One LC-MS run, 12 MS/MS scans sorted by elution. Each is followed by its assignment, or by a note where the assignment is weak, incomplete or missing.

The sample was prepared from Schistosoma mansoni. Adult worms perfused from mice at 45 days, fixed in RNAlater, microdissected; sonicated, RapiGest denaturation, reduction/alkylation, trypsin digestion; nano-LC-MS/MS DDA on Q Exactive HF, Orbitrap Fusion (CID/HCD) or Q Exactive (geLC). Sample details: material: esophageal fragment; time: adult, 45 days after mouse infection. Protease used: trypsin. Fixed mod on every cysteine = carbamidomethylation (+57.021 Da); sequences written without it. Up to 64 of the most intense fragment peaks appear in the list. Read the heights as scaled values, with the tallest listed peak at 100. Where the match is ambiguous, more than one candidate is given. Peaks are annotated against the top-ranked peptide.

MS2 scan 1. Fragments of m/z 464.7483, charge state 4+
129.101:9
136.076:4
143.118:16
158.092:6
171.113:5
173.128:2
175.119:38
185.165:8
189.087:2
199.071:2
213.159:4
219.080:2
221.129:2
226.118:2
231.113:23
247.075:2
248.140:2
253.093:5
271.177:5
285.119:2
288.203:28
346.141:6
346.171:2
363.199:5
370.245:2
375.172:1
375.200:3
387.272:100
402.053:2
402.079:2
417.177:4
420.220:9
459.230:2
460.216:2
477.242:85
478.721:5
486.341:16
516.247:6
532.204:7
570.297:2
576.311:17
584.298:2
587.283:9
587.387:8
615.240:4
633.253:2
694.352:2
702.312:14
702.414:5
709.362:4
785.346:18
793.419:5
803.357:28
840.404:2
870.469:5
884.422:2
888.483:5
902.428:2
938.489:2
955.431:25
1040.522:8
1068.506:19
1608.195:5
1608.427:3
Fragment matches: 175.12: y1 | 363.20: y3 | 420.22: y4 | 477.24: y5 | 576.31: y6 | 247.08: b2 | 375.17: b3 | 840.40: b7 | 955.43: b8 | 1068.51: b9 | 584.30: b10++ | 158.09: y1-NH3 | 346.17: y3-NH3 | 459.23: y5-H2O | 460.22: y5-NH3 | 219.08: a2 | 1040.52: a9
Peptide candidates:
* MDKSQIHDIVLVGGSTR | very high

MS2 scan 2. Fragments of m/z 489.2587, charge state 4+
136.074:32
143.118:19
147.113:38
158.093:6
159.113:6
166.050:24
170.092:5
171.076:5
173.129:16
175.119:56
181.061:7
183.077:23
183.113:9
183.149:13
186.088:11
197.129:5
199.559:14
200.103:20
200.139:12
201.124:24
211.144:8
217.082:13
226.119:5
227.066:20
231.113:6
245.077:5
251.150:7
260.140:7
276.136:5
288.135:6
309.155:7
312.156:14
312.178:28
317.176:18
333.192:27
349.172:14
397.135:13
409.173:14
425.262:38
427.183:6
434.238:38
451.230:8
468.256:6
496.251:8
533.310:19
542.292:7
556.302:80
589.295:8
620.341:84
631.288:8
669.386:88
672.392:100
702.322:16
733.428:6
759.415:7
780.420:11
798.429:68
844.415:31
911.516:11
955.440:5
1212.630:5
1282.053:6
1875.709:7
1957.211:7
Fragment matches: 175.12: y1 | 312.18: y2 | 425.26: y3 | 556.30: y4 | 669.39: y5 | 798.43: y6 | 911.52: y7 | 200.10: b2 | 158.09: y1-NH3 | 780.42: y6-H2O | 183.08: b2-NH3
Peptide candidates:
* AQGGTSLKDGQIELMLHR | high
Probably co-isolated: EDISVTWK (2+, m/z 489.25): 147.11: y1 | 245.08: b2 | 333.19: y2 | 434.24: y3 | 533.31: y4 | 620.34: y5 | 733.43: y6

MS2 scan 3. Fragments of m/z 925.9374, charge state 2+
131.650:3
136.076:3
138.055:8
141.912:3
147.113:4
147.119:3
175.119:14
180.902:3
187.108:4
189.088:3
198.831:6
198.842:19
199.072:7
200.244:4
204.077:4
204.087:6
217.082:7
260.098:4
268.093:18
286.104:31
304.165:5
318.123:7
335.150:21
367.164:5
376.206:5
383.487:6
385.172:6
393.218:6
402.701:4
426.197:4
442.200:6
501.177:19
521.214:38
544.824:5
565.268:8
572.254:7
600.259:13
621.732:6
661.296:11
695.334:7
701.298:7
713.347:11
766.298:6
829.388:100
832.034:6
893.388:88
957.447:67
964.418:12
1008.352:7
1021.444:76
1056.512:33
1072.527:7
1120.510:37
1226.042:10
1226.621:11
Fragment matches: 147.11: y1 | 393.22: y3 | 565.27: y5 | 893.39: y8 | 964.42: y9 | 1021.44: y10 | 1120.51: y11 | 217.08: b2 | 661.30: y6-CH4SO | 829.39: y8-CH4SO | 957.45: y10-CH4SO | 1056.51: y11-CH4SO | 1226.62: y13-CH4SO | 199.07: b2-H2O | 286.10: b3-H2O | 385.17: b4-H2O | 442.20: b5-H2O | 600.26: b7-H2O | 713.35: b8-H2O | 189.09: a2 | 501.18: int(PACGD)
Peptide candidates:
* DTSVGTGLVGAPACGDVM(ox)K | high

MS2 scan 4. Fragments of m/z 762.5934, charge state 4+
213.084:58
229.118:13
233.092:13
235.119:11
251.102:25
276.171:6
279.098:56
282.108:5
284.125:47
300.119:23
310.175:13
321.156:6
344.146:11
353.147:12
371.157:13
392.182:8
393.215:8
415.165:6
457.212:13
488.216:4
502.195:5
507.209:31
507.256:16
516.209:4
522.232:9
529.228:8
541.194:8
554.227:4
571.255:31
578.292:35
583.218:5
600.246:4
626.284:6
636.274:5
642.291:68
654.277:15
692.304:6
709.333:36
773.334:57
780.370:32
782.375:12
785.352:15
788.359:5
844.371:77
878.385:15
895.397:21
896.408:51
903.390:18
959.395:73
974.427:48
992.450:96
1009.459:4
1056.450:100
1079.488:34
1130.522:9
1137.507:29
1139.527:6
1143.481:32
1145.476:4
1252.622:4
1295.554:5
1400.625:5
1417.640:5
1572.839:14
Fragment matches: 310.18: y2 | 457.21: y3 | 571.26: y4 | 642.29: y5 | 773.33: y6 | 844.37: y7 | 959.40: y8 | 1056.45: y9 | 1143.48: y10 | 279.10: b2 | 392.18: b3 | 507.21: b4 | 654.28: b5 | 782.38: b6 | 896.41: b7 | 1130.52: b9 | 1417.64: b12 | 393.22: y3-CH4SO | 507.26: y4-CH4SO | 554.23: y4-NH3 | 578.29: y5-CH4SO | 709.33: y6-CH4SO | 780.37: y7-CH4SO | 895.40: y8-CH4SO | 992.45: y9-CH4SO | 1079.49: y10-CH4SO | 1400.63: b12-NH3 | 251.10: a2 | 626.28: a5 | 229.12: int(DL) | 235.12: int(PH) | 276.17: int(FK) | 282.11: int(SPD-H2O) | 284.13: int(PDA) | 300.12: int(SPD) | 344.15: int(DLD) | 371.16: int(SPDA) | 415.17: int(PDAM) | 522.23: int(PHSAE) | 600.25: int(PDAMAN)
Peptide candidates:
* YDLDFKNPHSAESTWLSPDAMANM(ox)YK | very high

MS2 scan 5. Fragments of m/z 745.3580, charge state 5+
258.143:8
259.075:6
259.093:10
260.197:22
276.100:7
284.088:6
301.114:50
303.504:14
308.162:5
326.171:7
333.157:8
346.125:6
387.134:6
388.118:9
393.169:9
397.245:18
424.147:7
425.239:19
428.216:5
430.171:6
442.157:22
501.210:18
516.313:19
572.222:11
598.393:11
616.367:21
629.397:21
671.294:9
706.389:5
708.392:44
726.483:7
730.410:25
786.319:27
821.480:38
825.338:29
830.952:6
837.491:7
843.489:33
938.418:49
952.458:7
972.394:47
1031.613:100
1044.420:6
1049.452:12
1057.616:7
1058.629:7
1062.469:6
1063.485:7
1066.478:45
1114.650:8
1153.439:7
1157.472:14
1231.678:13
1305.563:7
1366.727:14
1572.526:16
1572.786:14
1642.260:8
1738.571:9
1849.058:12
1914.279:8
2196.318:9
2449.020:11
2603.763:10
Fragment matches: 260.20: y2 | 516.31: y5 | 629.40: y6 | 1114.65: y10 | 1366.73: y12 | 301.11: b3 | 284.09: b3-NH3
Peptide candidates:
* NADMSEEM(ox)QEDAIHIAAGAIDKHDLEKDIAANIK | low
* NADM(ox)SEEMQEDAIHIAAGAIDKHDLEKDIAANIK | very low
The peaks do not settle the modification site.

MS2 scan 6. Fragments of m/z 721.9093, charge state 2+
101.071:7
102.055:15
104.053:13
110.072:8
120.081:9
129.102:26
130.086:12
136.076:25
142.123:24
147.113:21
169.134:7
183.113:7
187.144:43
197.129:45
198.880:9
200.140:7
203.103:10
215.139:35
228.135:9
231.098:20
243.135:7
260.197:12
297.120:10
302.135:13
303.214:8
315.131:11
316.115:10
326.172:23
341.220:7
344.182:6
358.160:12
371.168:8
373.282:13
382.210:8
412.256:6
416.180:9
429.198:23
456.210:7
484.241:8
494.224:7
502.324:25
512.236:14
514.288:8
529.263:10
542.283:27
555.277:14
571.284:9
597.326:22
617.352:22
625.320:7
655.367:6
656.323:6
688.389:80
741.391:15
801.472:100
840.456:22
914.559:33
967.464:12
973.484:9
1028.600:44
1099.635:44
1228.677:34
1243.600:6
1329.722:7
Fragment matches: 147.11: y1 | 260.20: y2 | 373.28: y3 | 502.32: y4 | 617.35: y5 | 688.39: y6 | 801.47: y7 | 914.56: y8 | 1028.60: y9 | 1099.64: y10 | 1228.68: y11 | 1329.72: y12 | 215.14: b2 | 344.18: b3 | 529.26: b5 | 129.10: y1-H2O | 130.09: y1-NH3 | 197.13: b2-H2O | 326.17: b3-H2O | 512.24: b5-NH3 | 625.32: b6-NH3 | 187.14: a2 | 200.14: int(NL-CO) | 203.10: int(TE-CO) | 228.14: int(NL) | 231.10: int(TE) | 243.14: int(EL) | 297.12: int(EAN-H2O) | 302.14: int(TEA) | 315.13: int(EAN) | 316.12: int(ADE) | 341.22: int(NLL) | 358.16: int(DEL) | 412.26: int(ANLL) | 416.18: int(TEAN) | 429.20: int(LADE) | 102.06: immonium E
Peptide candidates:
* ITEANLLADELIK | very high

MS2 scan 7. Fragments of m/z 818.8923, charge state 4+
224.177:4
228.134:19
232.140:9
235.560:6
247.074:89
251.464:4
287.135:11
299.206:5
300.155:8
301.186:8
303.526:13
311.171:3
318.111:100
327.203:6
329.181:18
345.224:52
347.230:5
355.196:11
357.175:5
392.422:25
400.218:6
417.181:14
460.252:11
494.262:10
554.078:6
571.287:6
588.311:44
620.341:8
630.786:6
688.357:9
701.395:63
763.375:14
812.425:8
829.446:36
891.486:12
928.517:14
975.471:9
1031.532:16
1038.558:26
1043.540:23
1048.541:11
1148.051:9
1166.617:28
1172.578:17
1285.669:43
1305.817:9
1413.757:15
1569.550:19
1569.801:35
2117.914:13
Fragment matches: 232.14: y2 | 345.22: y3 | 460.25: y4 | 588.31: y5 | 701.40: y6 | 829.45: y7 | 928.52: y8 | 1043.54: y9 | 1172.58: y10 | 1285.67: y11 | 1413.76: y12 | 247.07: b2 | 318.11: b3 | 417.18: b4 | 571.29: y5-NH3 | 812.43: y7-NH3 | 228.13: int(VQ) | 287.14: int(ATGG) | 327.20: int(GGIV) | 329.18: int(VATG) | 357.18: int(LQD)
Peptide candidates:
* DMAVATGGIVFGDEADM(ox)YKLEDVQLQDLGR | high
Probably co-isolated: SALTVQFVQGIFAEK (2+, m/z 819.45): 494.26: y4 | 891.49: y8 | 1038.56: y9 | 1166.62: y10

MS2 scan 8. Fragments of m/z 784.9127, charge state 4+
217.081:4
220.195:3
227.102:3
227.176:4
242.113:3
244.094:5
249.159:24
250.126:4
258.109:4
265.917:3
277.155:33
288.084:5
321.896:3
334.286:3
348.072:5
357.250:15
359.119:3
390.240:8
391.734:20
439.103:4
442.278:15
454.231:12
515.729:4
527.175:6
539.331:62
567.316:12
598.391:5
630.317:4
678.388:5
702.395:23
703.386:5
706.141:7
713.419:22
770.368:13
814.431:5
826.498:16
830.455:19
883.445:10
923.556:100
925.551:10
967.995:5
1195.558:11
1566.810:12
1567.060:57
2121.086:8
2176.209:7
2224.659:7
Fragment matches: 357.25: y3 | 598.39: y5 | 713.42: y6 | 826.50: y7 | 923.56: y8 | 277.16: b2 | 390.24: b3 | 249.16: a2 | 454.23: int(PIDQ) | 567.32: int(PIDQL)
Peptide candidates:
* YLIATSEQPIAAFHQDEWLPIDQLPIK | high

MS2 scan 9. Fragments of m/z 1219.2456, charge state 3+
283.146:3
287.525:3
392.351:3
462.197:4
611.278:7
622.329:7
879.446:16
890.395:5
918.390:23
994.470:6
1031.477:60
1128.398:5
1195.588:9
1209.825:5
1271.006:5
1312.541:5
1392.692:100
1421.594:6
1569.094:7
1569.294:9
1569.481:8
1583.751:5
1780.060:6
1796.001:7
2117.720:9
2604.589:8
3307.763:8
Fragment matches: 622.33: y5 | 879.45: y7 | 994.47: y8 | 1392.69: y12 | 611.28: b6 | 918.39: b9 | 1031.48: b10 | 890.40: a9 | 462.20: int(PSNY)
Peptide candidates:
* HSDTGISGYIPSNYVCLNDGLPTSLDAWYNIGR | low

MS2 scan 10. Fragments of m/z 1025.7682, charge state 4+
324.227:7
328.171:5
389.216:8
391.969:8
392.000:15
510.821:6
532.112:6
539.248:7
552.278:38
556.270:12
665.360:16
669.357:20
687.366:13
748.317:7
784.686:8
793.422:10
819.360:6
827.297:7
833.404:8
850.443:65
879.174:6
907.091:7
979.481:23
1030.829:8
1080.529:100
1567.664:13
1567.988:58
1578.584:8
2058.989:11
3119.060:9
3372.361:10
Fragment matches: 389.22: y3 | 552.28: y4 | 665.36: y5 | 793.42: y6 | 850.44: y7 | 979.48: y8 | 1080.53: y9 | 1030.83: y27+++ | 687.37: b7 | 833.40: y7-NH3 | 556.27: b6-H2O | 669.36: b7-H2O | 324.23: int(IPI)
Peptide candidates:
* SGSITQIPILTM(ox)PNDDITHPIPDLTGYITEGQIYVDR | high

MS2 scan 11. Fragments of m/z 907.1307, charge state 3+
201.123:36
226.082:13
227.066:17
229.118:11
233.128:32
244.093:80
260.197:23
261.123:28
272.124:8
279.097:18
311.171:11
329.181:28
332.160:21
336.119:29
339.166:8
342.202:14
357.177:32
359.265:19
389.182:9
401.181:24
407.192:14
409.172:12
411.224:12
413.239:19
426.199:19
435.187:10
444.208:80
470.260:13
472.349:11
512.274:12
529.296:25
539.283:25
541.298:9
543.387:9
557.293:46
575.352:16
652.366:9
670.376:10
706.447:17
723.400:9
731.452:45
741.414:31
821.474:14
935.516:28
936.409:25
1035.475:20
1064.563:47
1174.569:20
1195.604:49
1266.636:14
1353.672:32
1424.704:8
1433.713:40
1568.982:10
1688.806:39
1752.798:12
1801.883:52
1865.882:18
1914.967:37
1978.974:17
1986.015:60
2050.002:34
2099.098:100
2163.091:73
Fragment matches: 575.35: y5 | 731.45: y6 | 1433.71: y12 | 1752.80: y15 | 1865.88: y16 | 1978.97: y17 | 2050.00: y18 | 2163.09: y19 | 201.12: b2 | 329.18: b3 | 444.21: b4 | 557.29: b5 | 670.38: b6 | 741.41: b7 | 1174.57: y10-NH3 | 1688.81: y15-CH4SO | 1801.88: y16-CH4SO | 1914.97: y17-CH4SO | 1986.02: y18-CH4SO | 2099.10: y19-CH4SO | 311.17: b3-H2O | 426.20: b4-H2O | 539.28: b5-H2O | 652.37: b6-H2O | 723.40: b7-H2O | 529.30: a5 | 342.20: int(DII) | 357.18: int(LQD) | 413.24: int(DIIA) | 470.26: int(LQDI)
Peptide candidates:
* SLQDIIAILGM(ox)DELSEEDRLTVSR | high

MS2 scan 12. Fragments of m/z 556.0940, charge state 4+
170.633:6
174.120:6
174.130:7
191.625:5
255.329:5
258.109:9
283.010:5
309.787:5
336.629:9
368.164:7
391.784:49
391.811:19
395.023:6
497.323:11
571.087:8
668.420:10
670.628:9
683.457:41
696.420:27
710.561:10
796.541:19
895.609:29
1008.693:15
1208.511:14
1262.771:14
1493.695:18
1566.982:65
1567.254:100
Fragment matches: 683.46: y6 | 796.54: y7 | 895.61: y8 | 1008.69: y9 | 497.32: b5 | 696.42: b7 | 668.42: a7 | 258.11: int(ADA)
Peptide candidates:
* ARLGVQAFADALLVIPKVLAR | high